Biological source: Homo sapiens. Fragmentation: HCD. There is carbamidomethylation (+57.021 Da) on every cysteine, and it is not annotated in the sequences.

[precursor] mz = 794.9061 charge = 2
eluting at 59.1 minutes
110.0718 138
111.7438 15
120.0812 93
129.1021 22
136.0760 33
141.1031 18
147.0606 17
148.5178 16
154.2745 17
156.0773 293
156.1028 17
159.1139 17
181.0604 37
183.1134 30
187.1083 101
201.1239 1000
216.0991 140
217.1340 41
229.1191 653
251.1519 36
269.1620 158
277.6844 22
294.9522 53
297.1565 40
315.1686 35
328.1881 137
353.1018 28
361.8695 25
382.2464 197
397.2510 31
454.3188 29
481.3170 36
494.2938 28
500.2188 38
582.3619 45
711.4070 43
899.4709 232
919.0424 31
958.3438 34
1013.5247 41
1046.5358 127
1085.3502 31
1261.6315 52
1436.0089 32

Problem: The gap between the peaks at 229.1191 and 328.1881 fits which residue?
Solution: Here the gap is 99.0690, a match for valine (V) with its residue mass of 99.0684.

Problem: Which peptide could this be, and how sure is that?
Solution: DIVSQFGMETVILH 99%

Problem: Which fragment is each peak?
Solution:
mz,ion
110.0718,H immonium
120.0812,F immonium
156.0773,y1
159.1139,VS-CO internal
187.1083,VS internal
201.1239,a2
216.0991,SQ internal
229.1191,b2
251.1519,y2-H2O
269.1620,y2
297.1565,VSQ-H2O internal
315.1686,VSQ internal
328.1881,b3
382.2464,y3
481.3170,y4
582.3619,y5
711.4070,y6
899.4709,y8
1046.5358,y9
1261.6315,y11

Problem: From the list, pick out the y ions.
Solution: y1, y2, y3, y4, y5, y6, y8, y9 and y11.

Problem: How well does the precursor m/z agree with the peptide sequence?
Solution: Compared with the calculated m/z (794.9056), the error amounts to +0.6 ppm.